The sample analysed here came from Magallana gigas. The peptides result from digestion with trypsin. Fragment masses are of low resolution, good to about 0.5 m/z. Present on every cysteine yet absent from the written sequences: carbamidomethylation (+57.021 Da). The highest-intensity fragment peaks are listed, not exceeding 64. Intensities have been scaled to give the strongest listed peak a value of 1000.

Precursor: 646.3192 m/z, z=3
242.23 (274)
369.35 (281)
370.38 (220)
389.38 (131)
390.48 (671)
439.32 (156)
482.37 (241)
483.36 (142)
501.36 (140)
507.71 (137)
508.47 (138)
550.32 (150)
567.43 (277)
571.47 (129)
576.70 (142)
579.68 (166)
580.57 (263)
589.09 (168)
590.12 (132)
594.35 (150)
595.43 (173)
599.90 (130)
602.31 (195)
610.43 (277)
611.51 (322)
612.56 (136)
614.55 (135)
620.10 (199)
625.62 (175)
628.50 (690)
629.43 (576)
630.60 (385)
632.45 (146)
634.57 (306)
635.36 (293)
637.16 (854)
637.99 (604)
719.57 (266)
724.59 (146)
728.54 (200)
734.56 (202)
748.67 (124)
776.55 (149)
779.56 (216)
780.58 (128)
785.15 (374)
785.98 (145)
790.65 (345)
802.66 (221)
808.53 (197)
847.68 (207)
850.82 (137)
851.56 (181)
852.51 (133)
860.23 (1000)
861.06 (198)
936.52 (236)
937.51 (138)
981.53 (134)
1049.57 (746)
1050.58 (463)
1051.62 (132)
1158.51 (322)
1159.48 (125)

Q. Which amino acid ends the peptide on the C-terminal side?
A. The residue is arginine (R).

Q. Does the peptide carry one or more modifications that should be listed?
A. Negative.

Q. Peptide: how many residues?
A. The peptide has 19 residues.

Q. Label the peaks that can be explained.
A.
860.23,y17(2+)
628.50,b13(2+)
390.48,y7(2+)
785.15,b16(2+)
1158.51,b12
369.35,y3
719.57,b15-18(2+)
482.37,y4
802.66,y16(2+)
779.56,y7
728.54,b15(2+)
602.31,y12(2+)
595.43,y5
579.68,b12(2+)
550.32,b5
780.58,y7 13C
1159.48,b12 13C

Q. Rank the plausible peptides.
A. AFDDTQGGHTGAPSILPPR
P(correct): 99%
Other contenders: none